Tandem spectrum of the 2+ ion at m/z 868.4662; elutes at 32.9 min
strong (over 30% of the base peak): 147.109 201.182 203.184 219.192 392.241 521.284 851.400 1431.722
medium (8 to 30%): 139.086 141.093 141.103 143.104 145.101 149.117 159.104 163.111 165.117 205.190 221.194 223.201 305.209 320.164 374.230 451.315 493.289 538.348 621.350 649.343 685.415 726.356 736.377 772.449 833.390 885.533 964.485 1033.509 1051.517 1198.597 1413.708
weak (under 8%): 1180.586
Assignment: [+304.2054]-SEQSDLSFSK[+304.2054]
Probability correct: 99%
Formula: C61[13C]14H122N18[15N]2O26
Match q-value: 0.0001
Precursor neutral mass: 1734.918 Da
Peak labels:
y1: 451.315
y2: 538.348
y3: 685.415
y4: 772.449
y5: 885.533
b1: 392.241
b2: 521.284
b3: 649.343
b4: 736.377
b5: 851.400
b6: 964.485
b7: 1051.517
b5-H2O: 833.390
b7-H2O: 1033.509
b8-H2O: 1180.586
a2: 493.289
a3: 621.350
tag ion: 305.209

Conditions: The analysed material came from Capra hircus. Experimental condition: strain: Anhui white goat; material: ovary; itraq mix: prepubertal and pubertal ovaries. Proteins were subjected to digestion with trypsin. The peptides were measured on Q Exactive HF.